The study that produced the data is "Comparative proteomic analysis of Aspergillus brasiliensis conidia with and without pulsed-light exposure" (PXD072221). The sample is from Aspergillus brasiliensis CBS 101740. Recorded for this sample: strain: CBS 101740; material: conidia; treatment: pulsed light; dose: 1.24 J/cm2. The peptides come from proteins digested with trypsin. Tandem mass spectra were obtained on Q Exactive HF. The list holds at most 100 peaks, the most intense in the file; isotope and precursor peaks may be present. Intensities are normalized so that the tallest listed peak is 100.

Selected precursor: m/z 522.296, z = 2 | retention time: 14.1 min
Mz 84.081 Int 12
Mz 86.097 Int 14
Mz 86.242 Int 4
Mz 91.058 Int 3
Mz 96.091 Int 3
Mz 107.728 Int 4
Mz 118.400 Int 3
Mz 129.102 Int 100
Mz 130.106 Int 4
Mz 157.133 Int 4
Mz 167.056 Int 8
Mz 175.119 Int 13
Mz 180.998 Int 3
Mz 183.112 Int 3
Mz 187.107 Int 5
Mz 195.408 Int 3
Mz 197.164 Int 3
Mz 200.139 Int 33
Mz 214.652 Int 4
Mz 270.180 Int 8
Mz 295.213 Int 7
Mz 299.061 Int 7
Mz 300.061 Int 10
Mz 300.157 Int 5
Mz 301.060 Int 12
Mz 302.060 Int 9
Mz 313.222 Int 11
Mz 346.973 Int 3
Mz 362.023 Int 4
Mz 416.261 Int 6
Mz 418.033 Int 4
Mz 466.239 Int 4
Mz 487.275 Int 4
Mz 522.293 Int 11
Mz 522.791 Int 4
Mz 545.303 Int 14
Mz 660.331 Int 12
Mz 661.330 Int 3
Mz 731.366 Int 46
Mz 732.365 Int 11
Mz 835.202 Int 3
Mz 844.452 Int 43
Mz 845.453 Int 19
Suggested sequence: AKIADEIQR, probability 0.99
Mods: none; Calculated monoisotopic mass: 1042.5771 Da; Intensity explained: 55%; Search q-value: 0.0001; Protein: Sphingolipid long chain base-responsive protein LSP1 (ASPBRDRAFT_25232, A0A1L9V0Y8); Residues: 501-509; Measured neutral mass: 1042.577 Da; Stretches of unproven order: A1-K2, I7-Q8
Annotation: 175.12 is y_1, 416.26 is y_3, 545.30 is y_4, 660.33 is y_5, 731.37 is y_6, 844.45 is y_7, 200.14 is b_2, 313.22 is b_3, 183.11 is b_2-NH3, 295.21 is b_3-H2O, 522.29 is precursor^2+, 300.16 is internal IAD, 84.08 is K-NH3 immonium, 86.10 is L/I immonium, 522.79 is precursor^2+ 13C, 661.33 is y_5 13C, 732.37 is y_6 13C, 845.45 is y_7 13C